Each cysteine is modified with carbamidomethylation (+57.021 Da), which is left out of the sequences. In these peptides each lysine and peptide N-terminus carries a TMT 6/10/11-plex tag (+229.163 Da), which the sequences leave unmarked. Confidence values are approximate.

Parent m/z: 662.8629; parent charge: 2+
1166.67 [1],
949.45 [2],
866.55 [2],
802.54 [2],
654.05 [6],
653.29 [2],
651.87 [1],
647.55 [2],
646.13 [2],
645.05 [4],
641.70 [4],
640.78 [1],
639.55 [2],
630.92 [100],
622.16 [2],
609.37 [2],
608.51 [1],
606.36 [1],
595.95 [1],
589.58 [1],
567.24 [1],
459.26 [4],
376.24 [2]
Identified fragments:
376.24  y1 +K
866.55  y5
459.26  b2 +ND
949.45  b6
802.54  b5-H2O
654.05  precursor-H2O 2+
Sequence: NDM[Oxidation]LTEK (likely, 70%) / TQMEETK (long shot, 15%)

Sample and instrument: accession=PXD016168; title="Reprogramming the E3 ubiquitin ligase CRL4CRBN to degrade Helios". Origin (species): Homo sapiens. Conditions of this sample: run type: fraction series; strain: Jurkat; material: cells; health: T-cell acute lymphoblastic leukemia cell line; time: 4 hours; tmt channels: vehicle (DMSO) x3, ALV1 1 µM, ALV2 1 µM; fraction: 17. Proteins were digested with trypsin. Acquired on Orbitrap Fusion Lumos with CID. Fragment tolerance: 0.5 m/z.